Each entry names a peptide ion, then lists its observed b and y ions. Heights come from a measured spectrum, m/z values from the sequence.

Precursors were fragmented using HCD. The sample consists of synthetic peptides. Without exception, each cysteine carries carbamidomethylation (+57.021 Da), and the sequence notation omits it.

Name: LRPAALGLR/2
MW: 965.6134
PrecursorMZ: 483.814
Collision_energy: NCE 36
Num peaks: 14
175.119 23 y1
270.192 22 b2
340.216 1 b7^2
345.224 3 y3
349.221 14 y7^2
427.272 6 y8^2
458.309 3 y4
509.319 7 b5
529.346 9 y5
600.383 10 y6
622.404 5 b6
679.425 23 b7
697.436 100 y7
792.509 6 b8

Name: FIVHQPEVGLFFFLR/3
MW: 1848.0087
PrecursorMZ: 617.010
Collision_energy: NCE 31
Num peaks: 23
175.119 12 y1
261.160 15 b2
288.203 8 y2
313.176 2 b5^2
426.224 11 b7^2
435.271 43 y3
497.287 8 b4
504.269 8 b9^2
560.811 2 b10^2
582.340 84 y4
625.346 41 b5
729.408 100 y5
745.401 2 y12^2
794.935 3 y13^2
842.492 14 y6
851.441 29 b7
899.514 65 y7
950.509 8 b8
998.582 20 y8
1007.531 42 b9
1120.615 19 b10
1224.678 15 y10
1352.736 4 y11

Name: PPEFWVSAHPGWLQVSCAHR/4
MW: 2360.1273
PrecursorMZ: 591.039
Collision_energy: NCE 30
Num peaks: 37
175.119 11 y1
195.113 2 b2
272.126 6 y4^2
312.178 9 y2
315.642 18 y5^2
324.155 4 b3
365.177 8 y6^2
383.215 21 y3
429.206 1 y7^2
437.552 4 y11^3
471.224 4 b4
526.253 8 b9^2
535.928 1 y14^3
543.246 40 y4
603.291 9 b11^2
607.298 4 y10^2
630.278 100 y5
655.825 27 y11^2
657.303 11 b5
696.330 60 b12^2
724.354 2 y12^2
729.346 52 y6
752.872 54 b13^2
755.365 6 y19^3
756.372 8 b6
803.389 10 y14^2
816.902 50 b14^2
843.404 2 b7
852.923 4 y15^2
857.405 16 y7
866.436 6 b15^2
914.441 10 b8
945.963 2 y16^2
970.489 2 y8
1019.497 2 y17^2
1051.500 21 b9
1310.642 5 y11

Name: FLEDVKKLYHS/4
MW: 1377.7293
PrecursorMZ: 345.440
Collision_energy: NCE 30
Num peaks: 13
106.050 46 y1
243.109 80 y2
261.160 35 b2
292.176 64 y7^3
388.227 78 y6^2
406.172 48 y3
411.228 17 y10^3
437.761 55 y7^2
495.274 48 y8^2
519.256 47 y4
559.796 100 y9^2
647.351 79 y5
775.446 25 y6

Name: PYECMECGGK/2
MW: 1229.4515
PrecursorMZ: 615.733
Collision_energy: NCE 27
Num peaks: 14
147.113 5 y1
204.134 3 y2
261.123 46 b2
261.156 9 y3
390.166 22 b3
421.186 18 y4
485.675 1 y8^2
550.229 15 y5
567.207 8 y9^2
681.269 19 y6
810.280 5 b6
841.300 46 y7
970.343 100 y8
1133.406 54 y9

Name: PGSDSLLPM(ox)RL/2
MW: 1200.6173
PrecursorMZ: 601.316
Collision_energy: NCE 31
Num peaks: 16
155.081 21 b2
242.114 16 b3
288.203 3 y2
357.140 50 b4
435.238 2 y3
444.173 10 b5
532.291 100 y4
535.769 7 b10^2
557.257 16 b6
645.375 35 y5
670.341 25 b7
758.459 14 y6
845.491 23 y7
960.518 8 y8
1047.550 14 y9
1104.572 23 y10

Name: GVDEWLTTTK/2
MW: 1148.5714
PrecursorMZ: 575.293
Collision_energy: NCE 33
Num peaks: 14
147.113 9 y1
157.097 53 b2
248.160 19 y2
272.124 30 b3
349.208 33 y3
375.213 2 y6^2
401.167 6 b4
450.256 62 y4
563.340 56 y5
587.246 5 b5
700.330 1 b6
749.419 66 y6
878.462 26 y7
993.489 100 y8

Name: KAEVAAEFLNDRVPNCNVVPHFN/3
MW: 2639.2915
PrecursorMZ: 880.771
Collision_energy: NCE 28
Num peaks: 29
133.061 6 y1
200.139 7 b2
280.129 12 y2
329.182 8 b3
417.188 12 y3
428.250 13 b4
499.287 9 b5
514.241 100 y4
570.325 7 b6
599.277 2 y10^2
613.309 7 y5
672.849 4 b12^2
699.367 9 b7
722.383 11 b13^2
841.397 5 y14^2
846.436 7 b8
897.939 5 y15^2
959.520 4 b9
964.968 12 b17^2
971.473 8 y16^2
1014.502 30 b18^2
1035.994 9 y17^2
1064.036 63 b19^2
1071.513 14 y18^2
1107.031 19 y19^2
1156.566 8 y20^2
1181.092 5 b21^2
1221.087 8 y21^2
1256.605 6 y22^2

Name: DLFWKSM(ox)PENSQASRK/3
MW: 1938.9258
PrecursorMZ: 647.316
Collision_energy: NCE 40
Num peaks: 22
147.113 28 y1
229.118 100 b2
303.214 8 y2
376.187 28 b3
390.246 25 y3
460.233 6 y8^2
461.283 54 y4
508.760 28 y9^2
562.266 10 b4
589.342 39 y5
625.793 8 y11^2
676.374 57 y6
689.841 16 y12^2
690.361 10 b5
777.393 12 b6
782.880 6 y13^2
790.417 88 y7
919.459 18 y8
924.428 5 b7
1016.512 99 y9
1163.547 5 y10
1250.579 7 y11

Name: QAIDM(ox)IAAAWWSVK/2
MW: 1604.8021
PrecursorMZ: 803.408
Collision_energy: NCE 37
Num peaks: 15
147.113 73 y1
200.103 87 b2
246.181 35 y2
313.187 42 b3
333.213 91 y3
428.214 11 b4
519.293 100 y4
575.249 5 b5
688.333 4 b6
705.372 52 y5
776.409 40 y6
847.446 53 y7
918.483 78 y8
1031.567 24 y9
1178.603 3 y10